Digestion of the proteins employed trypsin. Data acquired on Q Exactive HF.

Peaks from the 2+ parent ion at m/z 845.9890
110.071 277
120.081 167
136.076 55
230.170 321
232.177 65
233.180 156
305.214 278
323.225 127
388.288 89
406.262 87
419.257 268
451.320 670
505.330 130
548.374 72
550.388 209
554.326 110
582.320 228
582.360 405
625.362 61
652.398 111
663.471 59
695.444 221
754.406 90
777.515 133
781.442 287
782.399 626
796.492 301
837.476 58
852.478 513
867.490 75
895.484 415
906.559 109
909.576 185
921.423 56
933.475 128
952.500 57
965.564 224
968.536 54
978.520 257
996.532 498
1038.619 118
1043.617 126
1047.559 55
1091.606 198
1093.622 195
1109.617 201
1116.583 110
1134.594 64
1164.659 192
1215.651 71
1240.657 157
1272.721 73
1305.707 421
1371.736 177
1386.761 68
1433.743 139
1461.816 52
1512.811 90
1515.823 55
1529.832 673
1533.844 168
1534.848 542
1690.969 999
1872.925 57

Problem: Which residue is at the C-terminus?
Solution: Lysine (K).

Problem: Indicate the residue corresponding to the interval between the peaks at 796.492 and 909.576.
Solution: For a gap of 113.084, the match is leucine or isoleucine (L/I), with residue mass 113.084.

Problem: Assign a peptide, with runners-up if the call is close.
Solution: (+304.21)-NYAELTIMK(+304.21) - 99%

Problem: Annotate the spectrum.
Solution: 136.076 -> immonium Y | 305.214 -> intact tag | 419.257 -> b1 | 451.320 -> y1 | 554.326 -> a2 | 582.320 -> b2 | 582.360 -> y2 | 625.362 -> a3 | 695.444 -> y3 | 754.406 -> a4 | 782.399 -> b4 | 796.492 -> y4 | 837.476 -> precursor-NH3++ | 867.490 -> a5 | 895.484 -> b5 | 909.576 -> y5 | 968.536 -> a6 | 978.520 -> b6-H2O | 996.532 -> b6 | 1038.619 -> y6 | 1091.606 -> b7-H2O | 1109.617 -> b7 | 1240.657 -> b8 | 1272.721 -> y8 | 1690.969 -> precursor
Probably co-isolated: (+304.21)-TVFEALQAPAC(+57.02)HENLVK(+304.21) [z=3] - 505.330 -> b2 | 550.388 -> y2 | 652.398 -> b3 | 663.471 -> y3 | 777.515 -> y4 | 781.442 -> b4 | 852.478 -> b5 | 906.559 -> y5 | 965.564 -> b6 | 1043.617 -> y6 | 1093.622 -> b7 | 1164.659 -> b8 | 1371.736 -> y9 | 1872.925 -> b14